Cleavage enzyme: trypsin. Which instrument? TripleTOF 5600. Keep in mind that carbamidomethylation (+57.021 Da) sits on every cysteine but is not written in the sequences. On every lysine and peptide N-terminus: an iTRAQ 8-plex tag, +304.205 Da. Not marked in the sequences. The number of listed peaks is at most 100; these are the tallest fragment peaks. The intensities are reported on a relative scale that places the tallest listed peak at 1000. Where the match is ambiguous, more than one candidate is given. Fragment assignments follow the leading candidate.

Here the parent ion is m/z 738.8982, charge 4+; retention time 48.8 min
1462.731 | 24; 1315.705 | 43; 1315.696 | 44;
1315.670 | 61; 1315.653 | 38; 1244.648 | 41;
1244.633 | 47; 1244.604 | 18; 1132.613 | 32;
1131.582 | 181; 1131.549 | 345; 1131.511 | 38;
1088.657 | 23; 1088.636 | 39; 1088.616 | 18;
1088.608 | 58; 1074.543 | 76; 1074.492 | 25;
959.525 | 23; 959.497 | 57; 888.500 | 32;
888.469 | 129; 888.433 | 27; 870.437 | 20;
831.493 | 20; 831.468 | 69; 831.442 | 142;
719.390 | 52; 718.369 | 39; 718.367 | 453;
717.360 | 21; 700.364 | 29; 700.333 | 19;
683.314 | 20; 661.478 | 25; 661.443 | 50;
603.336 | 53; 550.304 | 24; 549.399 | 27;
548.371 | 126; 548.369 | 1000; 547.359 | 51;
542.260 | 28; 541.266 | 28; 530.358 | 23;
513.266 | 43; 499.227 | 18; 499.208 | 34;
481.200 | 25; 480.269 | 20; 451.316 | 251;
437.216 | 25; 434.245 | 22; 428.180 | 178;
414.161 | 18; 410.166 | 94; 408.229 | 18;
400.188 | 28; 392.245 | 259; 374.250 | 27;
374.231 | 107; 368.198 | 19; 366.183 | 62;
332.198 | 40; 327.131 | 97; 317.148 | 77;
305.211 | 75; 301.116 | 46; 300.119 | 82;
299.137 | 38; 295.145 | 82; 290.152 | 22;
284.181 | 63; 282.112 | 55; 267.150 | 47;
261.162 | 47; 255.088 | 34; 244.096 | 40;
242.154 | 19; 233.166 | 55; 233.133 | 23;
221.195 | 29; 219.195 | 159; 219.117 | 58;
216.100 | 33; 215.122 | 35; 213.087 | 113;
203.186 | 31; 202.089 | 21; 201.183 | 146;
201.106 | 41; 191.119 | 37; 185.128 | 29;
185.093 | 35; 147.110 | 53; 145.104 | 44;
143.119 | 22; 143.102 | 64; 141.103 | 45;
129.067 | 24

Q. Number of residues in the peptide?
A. It contains 23 residues.

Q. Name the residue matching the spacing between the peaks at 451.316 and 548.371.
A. The interval measures 97.055 and matches proline (P), residue mass 97.053.

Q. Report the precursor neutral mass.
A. It is 2951.564 Da, since (m/z − 1.00728) × 4 gives that value.

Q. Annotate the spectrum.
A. 451.316: y1 +K, 548.371: y2 +P, 661.443: y3 +I, 1088.616: y7, 392.245: b1 +S, 603.336: b3 +PN, 718.367: b4 +D, 831.442: b5 +I, 888.469: b6 +G, 959.497: b7 +A, 1074.543: b8 +D, 1131.549: b9 +G, 1244.648: b10 +I, 1315.670: b11 +A, 1462.731: b12 +F, 530.358: y2-H2O, 700.364: b4-H2O, 300.119: PDS internal, 305.211: intact tag

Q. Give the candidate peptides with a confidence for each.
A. SPNDIGADGIAFFIAAPDSQIPK
How sure: 99%

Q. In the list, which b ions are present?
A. b1, b3, b4, b5, b6, b7, b8, b9, b10, b11 and b12.

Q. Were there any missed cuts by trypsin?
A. Zero missed sites.

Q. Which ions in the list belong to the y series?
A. y1, y2, y3 and y7.